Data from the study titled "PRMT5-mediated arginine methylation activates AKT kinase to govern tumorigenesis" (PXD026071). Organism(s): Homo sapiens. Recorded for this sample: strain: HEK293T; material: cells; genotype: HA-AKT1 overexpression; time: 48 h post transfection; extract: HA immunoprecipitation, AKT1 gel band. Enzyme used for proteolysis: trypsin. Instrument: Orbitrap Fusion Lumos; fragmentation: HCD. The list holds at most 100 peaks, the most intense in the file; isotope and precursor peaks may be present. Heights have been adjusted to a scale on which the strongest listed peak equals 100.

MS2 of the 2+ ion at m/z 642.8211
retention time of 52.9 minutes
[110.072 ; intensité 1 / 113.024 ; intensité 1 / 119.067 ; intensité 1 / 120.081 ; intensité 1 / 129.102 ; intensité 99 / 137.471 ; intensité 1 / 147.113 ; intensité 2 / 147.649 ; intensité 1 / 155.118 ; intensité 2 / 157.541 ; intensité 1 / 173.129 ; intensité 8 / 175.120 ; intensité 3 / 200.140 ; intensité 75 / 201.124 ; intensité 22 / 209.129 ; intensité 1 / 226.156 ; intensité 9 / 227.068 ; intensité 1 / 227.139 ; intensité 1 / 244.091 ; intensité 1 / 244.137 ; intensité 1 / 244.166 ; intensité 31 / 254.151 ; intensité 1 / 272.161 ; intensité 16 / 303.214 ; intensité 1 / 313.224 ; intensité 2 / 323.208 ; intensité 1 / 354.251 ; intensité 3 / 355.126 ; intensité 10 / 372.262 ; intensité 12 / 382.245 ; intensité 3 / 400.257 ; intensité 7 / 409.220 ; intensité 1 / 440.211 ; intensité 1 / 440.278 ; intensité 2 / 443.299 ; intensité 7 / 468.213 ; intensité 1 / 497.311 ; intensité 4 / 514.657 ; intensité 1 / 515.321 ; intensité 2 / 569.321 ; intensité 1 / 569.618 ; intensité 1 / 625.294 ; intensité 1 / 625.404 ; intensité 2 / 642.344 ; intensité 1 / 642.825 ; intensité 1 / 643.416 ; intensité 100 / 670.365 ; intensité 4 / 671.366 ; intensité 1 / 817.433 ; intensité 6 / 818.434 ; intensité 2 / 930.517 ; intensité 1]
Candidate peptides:
#1 (-17.03)-QDQLFTEHKR	good, 90%
Mods: cyclisation to pyroglutamate on the N-terminus
Matched intensity: 9%
Bonds covered: 8 of 9
From protein: GATOR2 complex protein WDR24 (WDR24, Q96S15)
Species: Homo sapiens
Order not fixed by the main ion series: Q1-D2
Peak labels:
imm(H): 110.07
imm(F): 120.08
y1: 175.12
b2: 227.07
y2: 303.21
b3: 355.13
y6^2: 409.22
y3: 440.28
b4: 468.21
y4: 569.32
prec^2: 642.83
y5: 670.37
y5 13C: 671.37
y6: 817.43
y6 13C: 818.43
y7: 930.52